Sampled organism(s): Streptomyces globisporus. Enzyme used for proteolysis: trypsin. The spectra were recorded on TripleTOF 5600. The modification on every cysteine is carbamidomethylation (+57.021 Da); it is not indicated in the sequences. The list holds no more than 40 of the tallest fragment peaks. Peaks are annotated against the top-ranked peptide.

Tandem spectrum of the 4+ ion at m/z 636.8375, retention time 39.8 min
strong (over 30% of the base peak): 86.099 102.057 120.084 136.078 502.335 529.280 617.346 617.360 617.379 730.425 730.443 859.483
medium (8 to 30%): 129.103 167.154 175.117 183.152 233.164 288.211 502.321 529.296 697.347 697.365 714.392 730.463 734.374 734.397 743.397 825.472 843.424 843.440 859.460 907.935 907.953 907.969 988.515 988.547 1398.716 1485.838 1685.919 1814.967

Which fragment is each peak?
175.117: y(1) | 502.335: y(4) | 617.360: y(5) | 730.443: y(6) | 859.483: y(7) | 988.515: y(8) | 529.280: b(5) | 697.365: b(7) | 825.472: b(8) | 1398.716: b(13) | 743.397: b(14)^2+ | 843.424: b(16)^2+ | 907.953: b(17)^2+ | 734.374: b(14)-18^2+ | 86.099: L/I immonium | 136.078: Y immonium

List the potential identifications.
SGRLDPAKPIAEYSAEELDTLLR
Confidence: 0.99
Competing matches: nothing close